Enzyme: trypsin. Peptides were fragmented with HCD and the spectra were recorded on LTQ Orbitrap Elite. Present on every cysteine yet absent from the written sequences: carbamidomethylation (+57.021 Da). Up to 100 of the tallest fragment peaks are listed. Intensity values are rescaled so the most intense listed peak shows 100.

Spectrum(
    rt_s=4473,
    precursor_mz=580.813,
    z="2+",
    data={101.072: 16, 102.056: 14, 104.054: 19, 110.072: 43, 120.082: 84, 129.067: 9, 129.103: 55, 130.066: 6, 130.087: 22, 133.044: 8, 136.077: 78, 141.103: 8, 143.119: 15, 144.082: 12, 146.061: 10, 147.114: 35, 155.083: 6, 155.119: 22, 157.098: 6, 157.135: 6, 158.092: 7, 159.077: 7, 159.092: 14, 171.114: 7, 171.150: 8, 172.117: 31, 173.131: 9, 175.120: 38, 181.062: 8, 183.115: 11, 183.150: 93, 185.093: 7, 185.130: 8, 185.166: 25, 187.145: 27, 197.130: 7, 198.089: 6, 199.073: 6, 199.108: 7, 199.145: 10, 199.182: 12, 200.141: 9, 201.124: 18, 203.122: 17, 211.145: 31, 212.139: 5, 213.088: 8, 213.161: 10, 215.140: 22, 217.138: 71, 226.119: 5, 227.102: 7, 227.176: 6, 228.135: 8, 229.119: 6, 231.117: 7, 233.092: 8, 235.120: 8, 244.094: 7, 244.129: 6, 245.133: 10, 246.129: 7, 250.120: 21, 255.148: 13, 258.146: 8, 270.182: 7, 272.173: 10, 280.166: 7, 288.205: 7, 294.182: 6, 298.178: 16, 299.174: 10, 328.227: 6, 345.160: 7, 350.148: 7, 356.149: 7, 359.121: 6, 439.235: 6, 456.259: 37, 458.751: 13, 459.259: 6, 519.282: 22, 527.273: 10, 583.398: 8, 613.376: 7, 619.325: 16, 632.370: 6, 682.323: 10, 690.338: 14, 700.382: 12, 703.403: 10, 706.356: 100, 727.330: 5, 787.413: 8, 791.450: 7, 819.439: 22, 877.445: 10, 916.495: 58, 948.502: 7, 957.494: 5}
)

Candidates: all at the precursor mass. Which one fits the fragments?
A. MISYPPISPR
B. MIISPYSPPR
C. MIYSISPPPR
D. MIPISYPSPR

Option D, MIPISYPSPR. Ion matches (b and y): 5 for A, 7 for B, 5 for C and 9 for D.

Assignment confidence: 99%
Fragment annotation: 706.36 [y6], 136.08 [Y immonium], 217.14 [a2], 916.50 [y8], 175.12 [y1], 456.26 [y4], 819.44 [y7], 104.05 [M immonium], 619.33 [y5], 298.18 [int(PIS)], 458.75 [y8++], 255.15 [y2-NH3], 245.13 [b2], 272.17 [y2], 280.17 [int(PIS-H2O)], 158.09 [y1-NH3], 439.24 [y4-NH3]
Probable co-eluting peptide: VMNLALPTSSK (2+), giving 147.11 [y1], 231.12 [b2], 345.16 [b3], 519.28 [y5], 632.37 [y6], 703.40 [y7]